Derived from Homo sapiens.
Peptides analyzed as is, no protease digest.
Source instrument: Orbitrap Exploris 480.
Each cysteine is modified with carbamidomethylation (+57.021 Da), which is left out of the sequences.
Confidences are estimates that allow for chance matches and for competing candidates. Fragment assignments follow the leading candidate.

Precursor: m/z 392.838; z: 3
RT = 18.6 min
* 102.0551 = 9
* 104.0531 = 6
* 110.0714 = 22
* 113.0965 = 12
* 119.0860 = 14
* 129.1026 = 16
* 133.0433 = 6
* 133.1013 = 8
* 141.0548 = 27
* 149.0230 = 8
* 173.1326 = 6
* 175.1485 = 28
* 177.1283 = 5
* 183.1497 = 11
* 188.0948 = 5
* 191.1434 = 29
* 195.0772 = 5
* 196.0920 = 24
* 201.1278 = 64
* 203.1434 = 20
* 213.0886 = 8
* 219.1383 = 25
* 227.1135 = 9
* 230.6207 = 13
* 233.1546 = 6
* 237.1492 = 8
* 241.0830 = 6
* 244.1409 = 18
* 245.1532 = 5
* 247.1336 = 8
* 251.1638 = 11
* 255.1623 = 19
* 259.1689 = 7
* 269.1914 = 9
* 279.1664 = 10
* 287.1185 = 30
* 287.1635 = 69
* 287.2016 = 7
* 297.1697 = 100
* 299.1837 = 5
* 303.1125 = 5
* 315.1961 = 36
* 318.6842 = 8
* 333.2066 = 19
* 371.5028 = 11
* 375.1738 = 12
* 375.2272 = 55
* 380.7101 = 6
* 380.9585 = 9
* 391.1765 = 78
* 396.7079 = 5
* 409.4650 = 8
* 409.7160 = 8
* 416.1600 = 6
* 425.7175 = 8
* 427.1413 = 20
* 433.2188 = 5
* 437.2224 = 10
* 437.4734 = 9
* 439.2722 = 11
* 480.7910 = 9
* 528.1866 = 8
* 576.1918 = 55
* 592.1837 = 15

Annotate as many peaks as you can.
287.1185 = y2, 416.1600 = y3, 576.1918 = y4, 244.1409 = b2, 391.1765 = b3, 196.0920 = b3²⁺, 227.1135 = b2-NH3, 371.5028 = prec-CH4SO³⁺, 427.1413 = internal CEH, 102.0551 = imm(E), 104.0531 = imm(M), 110.0714 = imm(H), 133.0433 = imm(C(cam))

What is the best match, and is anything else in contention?
SRM[Oxidation]PICEHM
Match confidence: 99%
Other contenders: none close

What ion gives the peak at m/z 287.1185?
m/z 287.1185 represents y2, namely the last 2 residues (HM), charge 1+.

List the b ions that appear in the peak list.
b2 and b3.